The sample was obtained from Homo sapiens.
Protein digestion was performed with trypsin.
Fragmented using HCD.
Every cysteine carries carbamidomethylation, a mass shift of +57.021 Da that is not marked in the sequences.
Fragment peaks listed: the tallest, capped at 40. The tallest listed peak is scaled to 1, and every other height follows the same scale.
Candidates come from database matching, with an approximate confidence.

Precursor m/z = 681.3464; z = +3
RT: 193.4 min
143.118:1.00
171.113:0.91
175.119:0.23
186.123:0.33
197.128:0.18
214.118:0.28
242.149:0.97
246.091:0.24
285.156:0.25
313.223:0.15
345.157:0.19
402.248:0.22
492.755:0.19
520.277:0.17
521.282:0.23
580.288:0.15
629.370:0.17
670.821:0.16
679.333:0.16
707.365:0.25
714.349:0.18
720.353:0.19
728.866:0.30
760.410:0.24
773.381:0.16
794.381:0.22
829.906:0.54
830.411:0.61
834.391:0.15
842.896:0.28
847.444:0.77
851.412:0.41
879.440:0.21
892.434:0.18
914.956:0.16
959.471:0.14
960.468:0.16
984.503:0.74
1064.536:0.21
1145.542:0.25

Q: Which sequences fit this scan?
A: (+43.01)-GLAVNMVDSKHSMNILNR, probability 0.99

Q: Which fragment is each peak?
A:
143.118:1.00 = int. AV-CO
171.113:0.91 = int. AV
175.119:0.23 = y1
186.123:0.33 = a2
197.128:0.18 = ?
214.118:0.28 = b2
242.149:0.97 = ?
246.091:0.24 = int. NM
285.156:0.25 = b3
313.223:0.15 = ?
345.157:0.19 = int. VNM
402.248:0.22 = y3
492.755:0.19 = y8++
520.277:0.17 = ?
521.282:0.23 = ?
580.288:0.15 = ?
629.370:0.17 = y5
670.821:0.16 = ?
679.333:0.16 = ?
707.365:0.25 = y12++
714.349:0.18 = ?
720.353:0.19 = ?
728.866:0.30 = ?
760.410:0.24 = y6
773.381:0.16 = ?
794.381:0.22 = ?
829.906:0.54 = y14++
830.411:0.61 = y7-NH3
834.391:0.15 = ?
842.896:0.28 = ?
847.444:0.77 = y7
851.412:0.41 = ?
879.440:0.21 = y15++
892.434:0.18 = ?
914.956:0.16 = y16++
959.471:0.14 = ?
960.468:0.16 = ?
984.503:0.74 = y8
1064.536:0.21 = ?
1145.542:0.25 = ?